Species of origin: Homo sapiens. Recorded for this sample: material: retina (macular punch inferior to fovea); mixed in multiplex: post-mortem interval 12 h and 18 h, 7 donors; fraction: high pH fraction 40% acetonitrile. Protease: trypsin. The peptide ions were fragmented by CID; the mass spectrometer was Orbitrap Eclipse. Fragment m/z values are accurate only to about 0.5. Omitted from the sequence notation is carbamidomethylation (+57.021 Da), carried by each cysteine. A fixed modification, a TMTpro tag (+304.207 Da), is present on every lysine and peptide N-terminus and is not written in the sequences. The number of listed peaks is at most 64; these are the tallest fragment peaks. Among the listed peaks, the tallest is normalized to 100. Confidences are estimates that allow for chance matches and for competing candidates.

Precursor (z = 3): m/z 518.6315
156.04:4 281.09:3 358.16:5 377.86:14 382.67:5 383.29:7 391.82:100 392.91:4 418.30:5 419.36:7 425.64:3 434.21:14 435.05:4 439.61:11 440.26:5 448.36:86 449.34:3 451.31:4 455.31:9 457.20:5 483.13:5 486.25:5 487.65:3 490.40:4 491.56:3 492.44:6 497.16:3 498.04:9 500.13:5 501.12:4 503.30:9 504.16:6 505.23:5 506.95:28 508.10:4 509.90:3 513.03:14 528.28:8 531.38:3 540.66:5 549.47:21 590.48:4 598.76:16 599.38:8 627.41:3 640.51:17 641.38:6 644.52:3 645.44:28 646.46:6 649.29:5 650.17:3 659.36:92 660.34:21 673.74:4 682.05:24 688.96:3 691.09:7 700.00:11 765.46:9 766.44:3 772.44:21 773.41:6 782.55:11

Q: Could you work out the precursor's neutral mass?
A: Subtract 1.00728 from the m/z and multiply the result by 3: 1552.873 Da.

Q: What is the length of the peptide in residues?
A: 11 amino acid residues.

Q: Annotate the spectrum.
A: 156.04 is y1, 358.16 is y3, 457.20 is y4, 528.28 is y5, 659.36 is y6, 772.44 is y7, 455.31 is y8^2+, 418.30 is b1, 531.38 is b2, 645.44 is b3, 782.55 is b4, 391.82 is b4^2+, 448.36 is b5^2+, 549.47 is b7^2+, 598.76 is b8^2+, 700.00 is b10^2+, 377.86 is y7-H2O^2+, 627.41 is b3-H2O, 765.46 is b4-NH3, 640.51 is b9-H2O^2+, 503.30 is y9-H2O^2+ or a2, 646.46 is b3 isotope, 660.34 is y6 isotope, 766.44 is b4-NH3 isotope, 773.41 is y7 isotope

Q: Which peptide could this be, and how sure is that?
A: LLNHIMAVTTH
Assignment confidence: 0.99

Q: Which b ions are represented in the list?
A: b1, b2, b3, b4, b5, b7, b8 and b10.